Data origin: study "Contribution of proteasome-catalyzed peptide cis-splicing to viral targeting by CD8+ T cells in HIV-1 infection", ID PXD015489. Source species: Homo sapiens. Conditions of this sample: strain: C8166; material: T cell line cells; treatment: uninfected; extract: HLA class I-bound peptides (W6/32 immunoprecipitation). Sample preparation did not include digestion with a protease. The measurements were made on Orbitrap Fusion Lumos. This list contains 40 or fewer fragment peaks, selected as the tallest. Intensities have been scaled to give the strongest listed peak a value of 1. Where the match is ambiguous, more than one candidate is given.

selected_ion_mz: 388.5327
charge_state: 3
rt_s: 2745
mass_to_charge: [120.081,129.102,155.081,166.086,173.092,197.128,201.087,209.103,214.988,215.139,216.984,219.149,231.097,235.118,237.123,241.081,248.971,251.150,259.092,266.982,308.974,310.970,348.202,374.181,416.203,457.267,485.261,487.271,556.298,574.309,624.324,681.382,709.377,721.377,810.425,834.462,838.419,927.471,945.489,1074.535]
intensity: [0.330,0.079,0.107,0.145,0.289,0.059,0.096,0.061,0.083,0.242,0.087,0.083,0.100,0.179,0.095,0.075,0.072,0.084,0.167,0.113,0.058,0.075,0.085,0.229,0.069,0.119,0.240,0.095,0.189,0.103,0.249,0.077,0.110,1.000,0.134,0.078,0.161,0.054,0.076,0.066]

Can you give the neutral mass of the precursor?
Computed: 1162.576 Da. Method: (m/z − 1.00728) × 3.

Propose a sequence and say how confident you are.
AEELPHIHAF
Confidence: confident

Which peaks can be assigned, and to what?
y1	166.086
y2	237.123
y3	374.181
y5	624.324
y6	721.377
y7	834.462
b2	201.087
b8	927.471
y8-H2O	945.489
y9-H2O	1074.535
a2	173.092
int. HA	209.103
int. EE-CO	231.097
int. PH	235.118
int. EE-H2O	241.081
int. HI	251.150
int. EE	259.092
int. LPH	348.202
int. PHIH	485.261
int. PHIHA	556.298
Imm-F	120.081

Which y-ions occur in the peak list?
y1, y2, y3, y5, y6 and y7.

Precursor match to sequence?
Since the calculated m/z is 388.5330, the error works out to -0.7 ppm.

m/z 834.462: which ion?
The peak at m/z 834.462 comes from y7, that is, the last 7 residues (LPHIHAF), charge 1+.

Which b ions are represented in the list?
b2 and b8.